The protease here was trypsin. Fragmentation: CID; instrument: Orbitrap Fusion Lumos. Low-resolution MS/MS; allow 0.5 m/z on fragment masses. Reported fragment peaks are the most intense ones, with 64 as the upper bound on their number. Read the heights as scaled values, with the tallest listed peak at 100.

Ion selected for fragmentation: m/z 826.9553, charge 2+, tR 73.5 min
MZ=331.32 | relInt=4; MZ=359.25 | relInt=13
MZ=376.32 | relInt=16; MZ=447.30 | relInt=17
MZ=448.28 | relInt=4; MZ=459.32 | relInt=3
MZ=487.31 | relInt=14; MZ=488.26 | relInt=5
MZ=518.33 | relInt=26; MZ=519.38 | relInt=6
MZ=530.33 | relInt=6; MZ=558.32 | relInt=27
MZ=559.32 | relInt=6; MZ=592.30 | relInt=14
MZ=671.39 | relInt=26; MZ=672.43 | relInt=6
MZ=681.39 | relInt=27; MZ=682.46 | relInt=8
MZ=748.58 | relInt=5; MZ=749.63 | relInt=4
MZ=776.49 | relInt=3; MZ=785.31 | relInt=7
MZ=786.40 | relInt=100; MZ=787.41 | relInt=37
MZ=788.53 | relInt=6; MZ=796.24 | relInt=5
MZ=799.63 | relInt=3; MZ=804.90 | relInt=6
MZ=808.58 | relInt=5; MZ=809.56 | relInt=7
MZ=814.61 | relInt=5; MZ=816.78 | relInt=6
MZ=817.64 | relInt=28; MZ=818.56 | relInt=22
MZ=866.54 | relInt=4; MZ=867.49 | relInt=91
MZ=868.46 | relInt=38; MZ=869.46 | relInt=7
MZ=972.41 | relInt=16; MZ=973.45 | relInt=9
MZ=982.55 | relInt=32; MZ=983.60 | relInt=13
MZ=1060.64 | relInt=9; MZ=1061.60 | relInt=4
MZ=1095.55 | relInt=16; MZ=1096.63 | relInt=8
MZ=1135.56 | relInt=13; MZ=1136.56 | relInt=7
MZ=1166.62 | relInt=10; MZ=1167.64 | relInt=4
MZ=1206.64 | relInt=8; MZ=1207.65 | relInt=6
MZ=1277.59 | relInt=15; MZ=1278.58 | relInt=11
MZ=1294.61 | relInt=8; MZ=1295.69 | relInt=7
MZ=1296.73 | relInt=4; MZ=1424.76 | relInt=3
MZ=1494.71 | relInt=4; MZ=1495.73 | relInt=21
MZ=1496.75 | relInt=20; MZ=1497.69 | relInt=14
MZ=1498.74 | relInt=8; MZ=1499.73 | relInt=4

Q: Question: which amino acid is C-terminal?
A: Lysine, i.e. K.

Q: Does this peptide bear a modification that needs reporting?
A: Yes. Modification entry: a TMT 6/10/11-plex tag on the N-terminus and a TMT 6/10/11-plex tag on K10.

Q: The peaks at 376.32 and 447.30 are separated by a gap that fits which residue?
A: The residue matching the gap of 70.98 is alanine (A), residue mass 71.04.

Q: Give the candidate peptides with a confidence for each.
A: (+229.16)-EQAIDWYAAK(+229.16)
Estimated confidence: near certain, 99%

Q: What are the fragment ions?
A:
  786.40 b5
  867.49 y5
  868.46 y5 isotope
  787.41 b5 isotope
  982.55 y6
  681.39 y4
  558.32 b3
  671.39 b4
  518.33 y3
  447.30 y2
  376.32 y1
  972.41 b6
  1095.55 y7
  1277.59 b9
  487.31 b2
  359.25 b1
  983.60 y6 isotope
  1135.56 b7
  1278.58 b9 isotope
  1166.62 y8
  973.45 b6 isotope
  1096.63 y7 isotope
  1206.64 b8
  1294.61 y9
  682.46 y4 isotope
  1136.56 b7 isotope
  1295.69 y9 isotope
  519.38 y3 isotope
  1207.65 b8 isotope
  672.43 b4 isotope
  559.32 b3 isotope
  530.33 a3
  488.26 b2 isotope
  1167.64 y8 isotope
  331.32 a1
  448.28 y2 isotope
  459.32 a2

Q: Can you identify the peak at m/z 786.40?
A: The ion at m/z 786.40 is b5, corresponding to the first 5 residues (EQAID), charge 1+.

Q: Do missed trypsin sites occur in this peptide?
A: Zero.